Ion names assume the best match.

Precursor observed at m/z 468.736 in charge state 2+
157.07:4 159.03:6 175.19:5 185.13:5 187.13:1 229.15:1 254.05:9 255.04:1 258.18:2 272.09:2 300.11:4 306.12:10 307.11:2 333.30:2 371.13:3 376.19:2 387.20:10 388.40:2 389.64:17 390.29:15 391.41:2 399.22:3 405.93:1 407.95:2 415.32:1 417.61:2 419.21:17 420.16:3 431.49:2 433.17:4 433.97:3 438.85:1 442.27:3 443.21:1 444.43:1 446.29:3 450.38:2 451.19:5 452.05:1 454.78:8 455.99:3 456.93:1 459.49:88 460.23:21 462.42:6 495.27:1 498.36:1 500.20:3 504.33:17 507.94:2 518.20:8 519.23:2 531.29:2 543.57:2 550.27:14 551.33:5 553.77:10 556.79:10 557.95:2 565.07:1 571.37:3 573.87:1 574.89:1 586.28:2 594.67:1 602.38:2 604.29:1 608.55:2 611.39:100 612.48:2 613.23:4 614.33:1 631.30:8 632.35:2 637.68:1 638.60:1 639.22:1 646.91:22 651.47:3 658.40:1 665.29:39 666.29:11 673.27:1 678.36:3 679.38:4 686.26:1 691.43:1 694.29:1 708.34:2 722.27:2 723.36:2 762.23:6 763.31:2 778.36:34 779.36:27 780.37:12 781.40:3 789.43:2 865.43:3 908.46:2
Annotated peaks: y1 = 175.19 | y2 = 306.12 | y3 = 419.21 | y4 = 550.27 | y5 = 665.29 | y6 = 778.36 | y6^2 = 389.64 | y7 = 865.43 | y7^2 = 433.17 | b2 = 159.03 | b4 = 387.20 | b5 = 518.20 | b6 = 631.30 | b7 = 762.23 | y1-H2O = 157.07 | b3-H2O = 254.05 | b5-H2O = 500.20 | b6-H2O = 613.23 | p-H2O^2 = 459.49 | y3 isotope = 420.16 | b5 isotope = 519.23 | y4 isotope = 551.33 | b6-H2O isotope = 614.33 | b6 isotope = 632.35 | y5 isotope = 666.29 | b7 isotope = 763.31
Candidates, best first:
#1 ASLDMIMR	high
PTMs: none | Backbone bonds with an ion: 7 of 7 | Protein: Carboxypeptidase (KP509_28G050100, A0A8T2RDB9) | Neutral mass: 935.457 Da | Order not shown by the fragments: none

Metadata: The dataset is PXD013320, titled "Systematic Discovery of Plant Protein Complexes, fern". The specimen is from Ceratopteris richardii. The digest was prepared with trypsin. Acquisition instrument: Orbitrap Fusion. Fragment masses are of low resolution, good to about 0.5 m/z.